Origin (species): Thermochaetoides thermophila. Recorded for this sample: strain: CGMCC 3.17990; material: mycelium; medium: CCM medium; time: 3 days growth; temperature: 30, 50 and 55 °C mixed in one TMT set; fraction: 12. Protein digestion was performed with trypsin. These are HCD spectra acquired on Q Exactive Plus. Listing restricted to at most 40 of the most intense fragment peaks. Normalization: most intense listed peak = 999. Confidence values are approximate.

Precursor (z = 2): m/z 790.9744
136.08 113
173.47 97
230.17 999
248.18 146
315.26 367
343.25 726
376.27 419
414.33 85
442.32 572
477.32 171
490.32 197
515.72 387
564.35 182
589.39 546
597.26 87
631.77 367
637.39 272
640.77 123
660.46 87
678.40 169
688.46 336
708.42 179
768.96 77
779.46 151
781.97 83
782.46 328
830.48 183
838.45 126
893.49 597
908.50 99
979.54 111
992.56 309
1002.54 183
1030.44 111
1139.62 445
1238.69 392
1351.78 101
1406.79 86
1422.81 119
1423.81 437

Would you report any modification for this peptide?
Yes, the following: a TMT 6/10/11-plex tag on the N-terminus and a TMT 6/10/11-plex tag on K10.

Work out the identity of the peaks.
376.27 (y1 +K(tmt)), 477.32 (y2 +T), 564.35 (y3 +S), 678.40 (y4 +N), 893.49 (y6 +TN), 992.56 (y7 +V), 1139.62 (y8 +F), 1238.69 (y9 +V), 343.25 (b1 +(tmt)-I), 442.32 (b2 +V), 589.39 (b3 +F), 688.46 (b4 +V), 315.26 (a1), 414.33 (a2), 660.46 (a4), 781.97 (precursor-H2O^2), 782.46 (precursor-NH3^2), 230.17 (tag ion)

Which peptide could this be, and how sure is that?
(tmt)-IVFVTNNSTK(tmt) - firm, 99%
Looks chimeric with: (tmt)-HM(ox)NADTDYSIAEAAFNK(tmt), charge 3, m/z 791.39; its peaks: 490.32 (y2), 637.39 (y3), 708.42 (y4), 779.46 (y5), 908.50 (y6), 979.54 (y7), 1030.44 (b7)